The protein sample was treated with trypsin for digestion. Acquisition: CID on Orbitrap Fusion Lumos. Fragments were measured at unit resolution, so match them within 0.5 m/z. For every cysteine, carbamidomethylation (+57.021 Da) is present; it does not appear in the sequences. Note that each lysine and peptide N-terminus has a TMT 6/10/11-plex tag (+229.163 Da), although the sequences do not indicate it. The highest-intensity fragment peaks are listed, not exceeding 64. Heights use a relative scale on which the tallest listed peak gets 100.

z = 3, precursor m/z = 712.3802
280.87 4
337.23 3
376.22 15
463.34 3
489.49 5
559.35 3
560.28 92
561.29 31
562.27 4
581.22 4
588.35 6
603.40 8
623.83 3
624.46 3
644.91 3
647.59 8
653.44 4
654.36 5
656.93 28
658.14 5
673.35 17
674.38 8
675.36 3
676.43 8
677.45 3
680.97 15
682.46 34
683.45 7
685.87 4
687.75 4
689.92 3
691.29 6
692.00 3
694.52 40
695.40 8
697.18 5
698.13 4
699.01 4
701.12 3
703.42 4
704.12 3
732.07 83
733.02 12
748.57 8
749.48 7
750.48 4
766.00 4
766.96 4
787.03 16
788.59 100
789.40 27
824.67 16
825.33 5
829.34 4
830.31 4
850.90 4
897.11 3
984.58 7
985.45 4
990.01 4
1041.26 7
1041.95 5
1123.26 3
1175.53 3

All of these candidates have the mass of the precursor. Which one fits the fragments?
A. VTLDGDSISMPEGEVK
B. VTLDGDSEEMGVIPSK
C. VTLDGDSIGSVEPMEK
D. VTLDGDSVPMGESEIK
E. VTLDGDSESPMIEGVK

Answer B: VTLDGDSEEMGVIPSK.

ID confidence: 0.99
What each peak is: 788.59 (b13^2+), 560.28 (y3), 732.07 (b12^2+), 682.46 (b11^2+), 561.29 (y3 iso1), 673.35 (y4), 376.22 (y1), 674.38 (y4 iso1), 829.34 (y6), 653.44 (y10^2+), 1175.53 (b9), 463.34 (y2)